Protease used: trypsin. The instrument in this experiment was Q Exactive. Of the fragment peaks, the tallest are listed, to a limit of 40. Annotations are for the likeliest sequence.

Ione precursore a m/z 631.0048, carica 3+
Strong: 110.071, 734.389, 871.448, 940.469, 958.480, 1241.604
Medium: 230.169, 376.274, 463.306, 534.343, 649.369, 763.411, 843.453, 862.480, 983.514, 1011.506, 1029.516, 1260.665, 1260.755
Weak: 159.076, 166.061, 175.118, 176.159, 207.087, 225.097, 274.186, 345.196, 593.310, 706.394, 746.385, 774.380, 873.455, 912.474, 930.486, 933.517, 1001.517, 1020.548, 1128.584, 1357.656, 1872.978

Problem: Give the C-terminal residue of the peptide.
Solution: Lysine, symbol K.

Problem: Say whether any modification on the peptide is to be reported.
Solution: Yes, as follows: a TMT 6/10/11-plex tag on the N-terminus, deamidation on Q3 and a TMT 6/10/11-plex tag on K13.

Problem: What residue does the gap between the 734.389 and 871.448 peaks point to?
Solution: The peaks are 137.059 apart, matching histidine (H) with residue mass 137.059.

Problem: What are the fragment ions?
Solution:
y_1: 376.274
y_2: 463.306
y_3: 534.343
y_4: 649.369
y_5: 763.411
y_6: 862.480
y_7: 933.517
y_8: 1020.548
b_1: 345.196
b_4: 734.389
b_5: 871.448
b_6: 958.480
b_7: 1029.516
b_8: 1128.584
b_10: 1357.656
y_5-NH3: 746.385
b_6-H2O: 940.469
b_7-H2O: 1011.506
a_3: 593.310
a_4: 706.394
a_5: 843.453
a_6: 930.486
a_7: 1001.517
int SA: 159.076
int HS-H2O: 207.087
int HS: 225.097
Imm-H: 110.071
intact tag: 230.169

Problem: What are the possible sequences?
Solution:
* (+229.16)-DFQ(+0.98)IHSAVNDASK(+229.16): fairly high, 95%

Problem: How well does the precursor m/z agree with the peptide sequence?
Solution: Calculated m/z: 631.0036; error: +1.9 ppm.

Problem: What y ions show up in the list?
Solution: y1, y2, y3, y4, y5, y6, y7 and y8.

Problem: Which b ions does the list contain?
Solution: b1, b4, b5, b6, b7, b8 and b10.